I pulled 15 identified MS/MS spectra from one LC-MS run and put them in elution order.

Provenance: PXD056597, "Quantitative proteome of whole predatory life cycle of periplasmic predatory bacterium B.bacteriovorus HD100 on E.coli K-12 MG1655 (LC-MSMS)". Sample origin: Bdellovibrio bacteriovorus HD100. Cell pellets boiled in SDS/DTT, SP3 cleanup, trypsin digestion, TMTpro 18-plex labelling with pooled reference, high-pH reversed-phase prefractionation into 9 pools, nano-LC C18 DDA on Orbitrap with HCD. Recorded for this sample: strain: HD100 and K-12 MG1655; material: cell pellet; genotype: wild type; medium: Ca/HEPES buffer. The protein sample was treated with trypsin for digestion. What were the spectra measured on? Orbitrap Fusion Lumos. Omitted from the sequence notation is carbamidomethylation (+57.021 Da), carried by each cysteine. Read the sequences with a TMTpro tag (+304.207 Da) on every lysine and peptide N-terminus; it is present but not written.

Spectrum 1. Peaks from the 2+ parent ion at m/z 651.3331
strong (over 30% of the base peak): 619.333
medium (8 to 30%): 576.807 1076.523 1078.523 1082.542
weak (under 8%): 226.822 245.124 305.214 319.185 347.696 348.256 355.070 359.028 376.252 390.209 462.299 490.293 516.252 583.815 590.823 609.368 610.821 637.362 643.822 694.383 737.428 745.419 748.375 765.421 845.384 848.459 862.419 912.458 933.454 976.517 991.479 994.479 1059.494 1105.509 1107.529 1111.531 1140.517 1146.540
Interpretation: ANFGAM(ox)QSR (90%)
What each peak is: p-CH4SO++ at 619.333 | b5+ at 765.421 | y8-CH4SO+ at 862.419 | b4+ at 694.383 | a3+ at 609.368 | b2+ at 490.293 | b1+ at 376.252 | b3+ at 637.362 | y3+ at 390.209 | b6-CH4SO+ at 848.459 | y2-NH3+ at 245.124 | y7-CH4SO+ at 748.375 | a2+ at 462.299 | a5+ at 737.428 | a1+ at 348.256 | whole tag at 305.214 | b6+ at 912.458 | b7-CH4SO+ at 976.517

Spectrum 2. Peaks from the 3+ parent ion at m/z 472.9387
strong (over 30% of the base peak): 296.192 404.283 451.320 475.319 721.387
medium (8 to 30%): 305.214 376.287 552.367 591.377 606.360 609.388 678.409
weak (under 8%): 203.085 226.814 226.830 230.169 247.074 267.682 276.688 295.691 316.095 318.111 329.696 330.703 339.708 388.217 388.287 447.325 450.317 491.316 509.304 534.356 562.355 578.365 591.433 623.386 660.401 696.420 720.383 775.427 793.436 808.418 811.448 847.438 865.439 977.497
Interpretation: VAMDSGTK (99%)
What each peak is: b2+ at 475.319 | y1+ at 451.320 | b1+ at 404.283 | b4+ at 721.387 | y3-H2O++ at 296.192 | b3+ at 606.360 | y2+ at 552.367 | y3-H2O+ at 591.377 | y3+ at 609.388 | y4-H2O+ at 678.409 | a1+ at 376.287 | whole tag at 305.214 | y5-H2O+ at 793.436 | y2-H2O++ at 267.682 | a3+ at 578.365 | y4-H2O++ at 339.708 | y4+ at 696.420 | b5+ at 808.418 | int(MD) at 247.074 | y2++ at 276.688 | b6+ at 865.439 | a2+ at 447.325 | int(AMD) at 318.111 | y2-H2O+ at 534.356 | int(AM) at 203.085 | y5+ at 811.448

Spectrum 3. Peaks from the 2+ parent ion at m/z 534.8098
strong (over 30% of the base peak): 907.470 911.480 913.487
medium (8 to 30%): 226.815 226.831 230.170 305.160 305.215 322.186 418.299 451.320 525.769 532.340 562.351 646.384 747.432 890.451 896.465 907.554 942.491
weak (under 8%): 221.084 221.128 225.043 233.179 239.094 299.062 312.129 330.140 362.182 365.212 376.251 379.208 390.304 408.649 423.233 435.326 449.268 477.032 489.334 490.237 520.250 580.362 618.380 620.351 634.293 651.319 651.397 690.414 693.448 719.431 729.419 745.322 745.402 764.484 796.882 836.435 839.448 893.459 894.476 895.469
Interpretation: GSLQGFR (90%)
What each peak is: b5+ at 747.432 | whole tag at 305.215 | b3+ at 562.351 | y2-NH3+ at 305.160 | y2+ at 322.186 | b2+ at 449.268 | y3+ at 379.208 | b4+ at 690.414 | y3-NH3+ at 362.182 | b5-H2O+ at 729.419 | y5+ at 620.351 | y4-NH3+ at 490.237

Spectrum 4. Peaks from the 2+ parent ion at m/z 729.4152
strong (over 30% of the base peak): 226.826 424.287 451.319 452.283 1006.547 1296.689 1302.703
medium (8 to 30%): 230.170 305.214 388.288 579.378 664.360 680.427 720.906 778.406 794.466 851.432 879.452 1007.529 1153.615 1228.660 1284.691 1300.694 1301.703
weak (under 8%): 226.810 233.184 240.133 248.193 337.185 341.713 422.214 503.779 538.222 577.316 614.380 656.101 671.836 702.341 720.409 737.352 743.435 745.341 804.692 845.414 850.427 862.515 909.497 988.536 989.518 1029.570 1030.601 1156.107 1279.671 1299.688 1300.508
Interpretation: FPDNTQK (99%)
What each peak is: b1+ at 452.283 | y6+ at 1006.547 | a1+ at 424.287 | y1+ at 451.319 | whole tag at 305.214 | y4+ at 794.466 | b3+ at 664.360 | y3+ at 680.427 | y2+ at 579.378 | p-NH3++ at 720.906 | b5+ at 879.452 | b4+ at 778.406 | y5+ at 909.497 | p-H2O++ at 720.409 | y6++ at 503.779 | y6-H2O+ at 988.536

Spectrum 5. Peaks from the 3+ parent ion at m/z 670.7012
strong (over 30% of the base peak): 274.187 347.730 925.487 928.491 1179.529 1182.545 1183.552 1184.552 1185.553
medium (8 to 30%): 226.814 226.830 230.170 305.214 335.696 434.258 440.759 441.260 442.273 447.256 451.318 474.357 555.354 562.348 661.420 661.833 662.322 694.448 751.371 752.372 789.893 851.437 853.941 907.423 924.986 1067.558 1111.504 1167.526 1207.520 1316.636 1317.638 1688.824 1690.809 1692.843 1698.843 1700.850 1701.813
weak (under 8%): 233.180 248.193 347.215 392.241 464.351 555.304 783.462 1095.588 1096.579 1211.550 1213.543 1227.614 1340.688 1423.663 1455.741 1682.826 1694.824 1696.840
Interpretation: HLDLMTDADSRK (99%)
What each peak is: y3++ at 347.730 | whole tag at 305.214 | y1+ at 451.318 | b1+ at 442.273 | b3++ at 335.696 | y5++ isotope at 441.260 | y3+ at 694.448 | y5++ at 440.759 | b9+ isotope at 1317.638 | b2+ at 555.354 | b9+ at 1316.636 | b4+ at 783.462 | y7+ at 1096.579 | y10+ at 1455.741 | y8+ at 1227.614 | b4++ at 392.241 | y9+ at 1340.688

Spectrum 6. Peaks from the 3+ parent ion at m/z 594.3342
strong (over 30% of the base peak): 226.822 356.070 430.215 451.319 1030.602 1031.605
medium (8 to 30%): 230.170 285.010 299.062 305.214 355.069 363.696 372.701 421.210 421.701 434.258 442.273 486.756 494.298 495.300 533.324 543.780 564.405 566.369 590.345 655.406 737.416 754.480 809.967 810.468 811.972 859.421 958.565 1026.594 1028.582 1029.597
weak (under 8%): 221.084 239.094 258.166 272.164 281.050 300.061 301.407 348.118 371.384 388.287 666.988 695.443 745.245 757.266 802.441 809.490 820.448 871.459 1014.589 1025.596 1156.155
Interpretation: HTSNDLNMLK (99%)
What each peak is: b5++ at 430.215 | y1+ at 451.319 | y2+ at 564.405 | b7++ at 543.780 | whole tag at 305.214 | b6++ at 486.756 | b1+ at 442.273 | b5-H2O++ at 421.210 | b4-H2O++ at 363.696 | b5+ at 859.421 | b4++ at 372.701 | b5-NH3++ at 421.701 | y4+ at 809.490 | y3+ at 695.443 | b2++ at 272.164

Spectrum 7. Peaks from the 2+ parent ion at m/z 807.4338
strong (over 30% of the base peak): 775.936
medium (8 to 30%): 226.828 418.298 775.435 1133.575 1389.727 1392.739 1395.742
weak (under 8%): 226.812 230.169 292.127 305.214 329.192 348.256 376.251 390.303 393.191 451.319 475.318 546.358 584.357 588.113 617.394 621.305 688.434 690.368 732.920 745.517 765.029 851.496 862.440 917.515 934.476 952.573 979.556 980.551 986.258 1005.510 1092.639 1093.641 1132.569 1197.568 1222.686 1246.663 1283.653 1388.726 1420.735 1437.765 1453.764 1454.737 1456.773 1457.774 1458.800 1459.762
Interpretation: IGAAAYQLEAM(ox)R (90%)
What each peak is: p-CH4SO++ at 775.435 | b1+ at 418.298 | b5+ at 688.434 | y11-CH4SO+ at 1132.569 | a1+ at 390.303 | whole tag at 305.214 | b4+ at 617.394 | y3-CH4SO+ at 329.192 | b8+ isotope at 1093.641 | b2+ at 475.318 | y3+ at 393.191 | b3+ at 546.358 | b8+ at 1092.639 | b7+ at 979.556 | b6+ at 851.496 | y7-CH4SO+ at 862.440

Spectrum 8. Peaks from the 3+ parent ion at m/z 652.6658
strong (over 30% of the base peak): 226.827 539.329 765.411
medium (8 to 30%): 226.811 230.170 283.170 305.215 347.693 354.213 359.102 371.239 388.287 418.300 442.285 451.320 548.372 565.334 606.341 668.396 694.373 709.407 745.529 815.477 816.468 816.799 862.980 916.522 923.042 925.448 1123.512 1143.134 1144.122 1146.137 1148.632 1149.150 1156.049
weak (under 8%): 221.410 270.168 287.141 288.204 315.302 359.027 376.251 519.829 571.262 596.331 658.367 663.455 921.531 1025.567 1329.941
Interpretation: LM(ox)EACDTYIPAPVR (99%)
What each peak is: y5+ at 539.329 | b4+ at 765.411 | b3+ at 694.373 | y7+ at 815.477 | b1+ at 418.300 | whole tag at 305.215 | y3+ at 371.239 | b2+ at 565.334 | b5+ at 925.448 | y8+ at 916.522 | y3-NH3+ at 354.213 | b7-H2O+ at 1123.512 | y5++ at 270.168

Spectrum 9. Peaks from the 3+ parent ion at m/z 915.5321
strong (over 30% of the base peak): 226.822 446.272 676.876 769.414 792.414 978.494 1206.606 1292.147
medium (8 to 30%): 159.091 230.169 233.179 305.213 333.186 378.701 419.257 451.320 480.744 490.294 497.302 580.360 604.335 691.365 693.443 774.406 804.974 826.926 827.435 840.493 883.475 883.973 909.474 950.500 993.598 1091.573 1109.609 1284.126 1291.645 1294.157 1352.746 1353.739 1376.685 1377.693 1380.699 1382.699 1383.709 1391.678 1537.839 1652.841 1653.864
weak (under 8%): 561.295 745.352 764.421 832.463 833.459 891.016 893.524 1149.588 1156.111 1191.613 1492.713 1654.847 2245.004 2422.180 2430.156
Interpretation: KVTVTIGDDAATAAEIEK (90%)
What each peak is: b10++ at 804.974 | y3+ at 693.443 | b11++ at 840.493 | whole tag at 305.213 | y1+ at 451.320 | y2+ at 580.360 | y5+ at 893.524 | b12++ at 891.016

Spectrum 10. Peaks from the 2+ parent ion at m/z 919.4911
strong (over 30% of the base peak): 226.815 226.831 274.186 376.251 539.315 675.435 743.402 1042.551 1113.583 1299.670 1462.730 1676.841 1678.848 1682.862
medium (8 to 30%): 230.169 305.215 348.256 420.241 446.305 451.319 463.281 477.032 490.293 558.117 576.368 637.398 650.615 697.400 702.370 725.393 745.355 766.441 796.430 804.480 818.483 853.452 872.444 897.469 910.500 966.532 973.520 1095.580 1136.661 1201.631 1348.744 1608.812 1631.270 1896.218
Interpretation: AYWAGIEPTAAEVR (99%)
What each peak is: b1+ at 376.251 | y7+ at 743.402 | y11+ at 1113.583 | y2+ at 274.186 | y12+ at 1299.670 | b2+ at 539.315 | y13+ at 1462.730 | y10+ at 1042.551 | b4+ at 796.430 | a1+ at 348.256 | b3+ at 725.393 | b7+ at 1095.580 | b5+ at 853.452 | whole tag at 305.215 | a3+ at 697.400 | y8+ at 872.444 | b6+ at 966.532

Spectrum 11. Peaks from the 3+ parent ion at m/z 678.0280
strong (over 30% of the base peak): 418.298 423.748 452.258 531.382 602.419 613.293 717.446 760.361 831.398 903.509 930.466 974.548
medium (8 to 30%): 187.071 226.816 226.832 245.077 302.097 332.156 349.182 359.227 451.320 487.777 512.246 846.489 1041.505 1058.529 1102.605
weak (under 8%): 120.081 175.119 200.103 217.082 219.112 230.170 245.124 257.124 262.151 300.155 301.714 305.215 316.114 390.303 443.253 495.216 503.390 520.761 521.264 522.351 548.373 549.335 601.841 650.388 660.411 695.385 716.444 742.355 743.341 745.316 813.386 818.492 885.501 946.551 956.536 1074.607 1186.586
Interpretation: LLADEGAQVAFTYSSR (99%)
What each peak is: y7+ at 831.398 | b4+ at 717.446 | b3+ at 602.419 | b2+ at 531.382 | y6+ at 760.361 | b6+ at 903.509 | y8+ at 930.466 | b1+ at 418.298 | b7+ at 974.548 | y5+ at 613.293 | b5+ at 846.489 | y4+ at 512.246 | int(DE) at 245.077 | y9+ at 1058.529 | int(DEG) at 302.097 | b8+ at 1102.605 | y3+ at 349.182 | y9-NH3+ at 1041.505 | y3-NH3+ at 332.156 | int(AD) at 187.071 | imm(F) at 120.081 | b6-H2O+ at 885.501 | a7+ at 946.551 | int(AQ) at 200.103 | y1+ at 175.119 | int(GAQ) at 257.124 | y7-H2O+ at 813.386 | whole tag at 305.215 | a1+ at 390.303 | y2-NH3+ at 245.124 | int(LAD) at 300.155 | a8+ at 1074.607 | y4-NH3+ at 495.216 | int(ADE) at 316.114 | int(DE-CO) at 217.082 | y2+ at 262.151 | int(AF) at 219.112 | b7-H2O+ at 956.536 | y6-H2O+ at 742.355 | a5+ at 818.492 | y11+ at 1186.586 | y9-H2O++ at 520.761 | y6-NH3+ at 743.341 | a2+ at 503.390

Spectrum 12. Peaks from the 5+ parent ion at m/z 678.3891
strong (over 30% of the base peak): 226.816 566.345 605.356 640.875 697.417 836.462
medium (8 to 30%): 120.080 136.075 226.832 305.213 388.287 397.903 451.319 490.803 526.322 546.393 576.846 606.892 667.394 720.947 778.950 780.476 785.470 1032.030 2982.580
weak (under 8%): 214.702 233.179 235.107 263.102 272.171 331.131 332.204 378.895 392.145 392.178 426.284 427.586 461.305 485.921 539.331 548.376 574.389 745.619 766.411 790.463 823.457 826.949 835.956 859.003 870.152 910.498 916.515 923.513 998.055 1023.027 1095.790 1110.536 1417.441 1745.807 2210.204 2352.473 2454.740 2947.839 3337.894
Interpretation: KNEATGALYDFEDIKLTDK (99%)
What each peak is: b7++ at 640.875 | b8++ at 697.417 | b10++ at 836.462 | b6++ at 605.356 | y2+ at 566.345 | y1+ at 451.319 | y5++ at 606.892 | y3+ at 667.394 | y7++ at 720.947 | b13++ at 1032.030 | whole tag at 305.213 | imm(Y) at 136.075 | imm(F) at 120.080 | y8++ at 785.470 | y4+ at 780.476 | b4++ at 526.322 | b3++ at 490.803 | b5++ at 576.846 | b9++ at 778.950 | int(IK) at 546.393 | y10++ at 916.515 | y9++ at 859.003 | int(EDIK) at 790.463 | int(DFE) at 392.145 | int(DF-CO) at 235.107 | b15+++ at 870.152 | int(LYD) at 392.178 | b13-H2O++ at 1023.027 | y11++ at 998.055 | b2++ at 426.284 | int(DF) at 263.102

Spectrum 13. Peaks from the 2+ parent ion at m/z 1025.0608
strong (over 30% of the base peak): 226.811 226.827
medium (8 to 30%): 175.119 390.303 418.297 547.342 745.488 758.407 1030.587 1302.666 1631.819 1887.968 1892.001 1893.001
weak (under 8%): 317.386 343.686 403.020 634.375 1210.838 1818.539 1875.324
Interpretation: LESITSLQDLQNLDR (90%)
What each peak is: b1+ at 418.297 | y6+ at 758.407 | y11+ at 1302.666 | b2+ at 547.342 | a1+ at 390.303 | y14+ at 1631.819 | y1+ at 175.119 | b3+ at 634.375

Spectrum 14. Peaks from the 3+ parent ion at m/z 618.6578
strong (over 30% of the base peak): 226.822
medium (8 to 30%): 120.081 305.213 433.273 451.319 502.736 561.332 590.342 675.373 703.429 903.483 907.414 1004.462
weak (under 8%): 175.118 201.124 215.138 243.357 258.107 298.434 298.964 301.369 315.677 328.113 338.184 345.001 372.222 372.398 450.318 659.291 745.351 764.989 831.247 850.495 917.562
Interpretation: VDALFPPFETEER (90%)
What each peak is: imm(F) at 120.081 | b4+ at 703.429 | y7+ at 907.414 | y8++ at 502.736 | y8+ at 1004.462 | b3+ at 590.342 | whole tag at 305.213 | y1+ at 175.118 | b5+ at 850.495

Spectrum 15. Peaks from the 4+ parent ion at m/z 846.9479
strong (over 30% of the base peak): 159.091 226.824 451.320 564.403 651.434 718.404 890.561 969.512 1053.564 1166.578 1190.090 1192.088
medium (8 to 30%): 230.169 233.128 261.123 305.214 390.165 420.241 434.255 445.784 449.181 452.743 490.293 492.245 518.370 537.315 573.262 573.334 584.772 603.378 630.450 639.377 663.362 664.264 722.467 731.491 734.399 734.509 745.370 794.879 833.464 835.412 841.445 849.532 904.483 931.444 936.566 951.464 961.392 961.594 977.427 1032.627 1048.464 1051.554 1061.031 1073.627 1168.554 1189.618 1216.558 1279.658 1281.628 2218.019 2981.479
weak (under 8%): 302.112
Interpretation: GQIDWFDIPAPGQDEHELAAPAASLK (99%)
What each peak is: b4+ at 718.404 | y1+ at 451.320 | b7+ at 1166.578 | y6+ at 890.561 | y18++ at 1053.564 | imm(W) at 159.091 | y2+ at 564.403 | y3+ at 651.434 | y16++ at 969.512 | b18-NH3++ at 1168.554 | b3+ at 603.378 | b5+ at 904.483 | b2+ at 490.293 | y7+ at 961.594 | b8+ at 1279.658 | y4+ at 722.467 | y8+ at 1032.627 | whole tag at 305.214 | y6++ at 445.784 | int(DWF) at 449.181 | b6+ at 1051.554 | int(PGQDEH) at 664.264 | int(DW) at 302.112